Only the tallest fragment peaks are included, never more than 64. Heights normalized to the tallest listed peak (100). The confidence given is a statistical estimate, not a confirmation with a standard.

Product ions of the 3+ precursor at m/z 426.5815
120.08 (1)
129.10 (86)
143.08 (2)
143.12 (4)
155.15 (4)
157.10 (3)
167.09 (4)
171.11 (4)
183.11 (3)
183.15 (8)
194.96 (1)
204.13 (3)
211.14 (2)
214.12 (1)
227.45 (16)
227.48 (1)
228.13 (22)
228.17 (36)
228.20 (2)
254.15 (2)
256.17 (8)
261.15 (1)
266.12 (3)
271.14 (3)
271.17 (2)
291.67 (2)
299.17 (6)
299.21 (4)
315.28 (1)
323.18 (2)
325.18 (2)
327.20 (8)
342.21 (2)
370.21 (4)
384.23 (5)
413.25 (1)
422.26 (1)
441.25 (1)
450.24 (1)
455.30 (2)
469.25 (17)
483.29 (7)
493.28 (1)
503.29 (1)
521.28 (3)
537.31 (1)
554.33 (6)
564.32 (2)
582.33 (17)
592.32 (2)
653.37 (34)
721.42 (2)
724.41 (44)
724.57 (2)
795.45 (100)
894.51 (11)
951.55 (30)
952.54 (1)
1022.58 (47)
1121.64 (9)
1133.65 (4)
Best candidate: LNVGGLAHEVLR
Conf.: very likely, 95%
Modifications: none | Monoisotopic mass: 1276.7252 Da | Share of listed intensity explained: 30% | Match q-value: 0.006 | Taxon: Mus musculus | Order not shown by the fragments: L1-N2, H8-R12
Labelled peaks:
| m/z | ion |
|---|---|
| 214.12 | VGG internal |
| 228.13 | b2 |
| 271.14 | NVG internal |
| 271.17 | y2-NH3 |
| 299.17 | GGLA internal |
| 299.21 | a3 |
| 327.20 | b3 |
| 384.23 | b4 |
| 413.25 | a5 |
| 441.25 | b5 |
| 537.31 | b6-NH3 |
| 554.33 | b6 |
| 653.37 | y5 |
| 724.41 | y6 |
| 894.51 | y8 |
| 951.55 | y9 |

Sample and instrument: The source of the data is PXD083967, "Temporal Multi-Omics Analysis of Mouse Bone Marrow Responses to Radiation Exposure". The sample analysed here came from Mus musculus. The sample: strain: C57BL/6; material: bone marrow; method: proteomics LC-MS/MS, Orbitrap Exploris 240. Digestion enzyme: trypsin.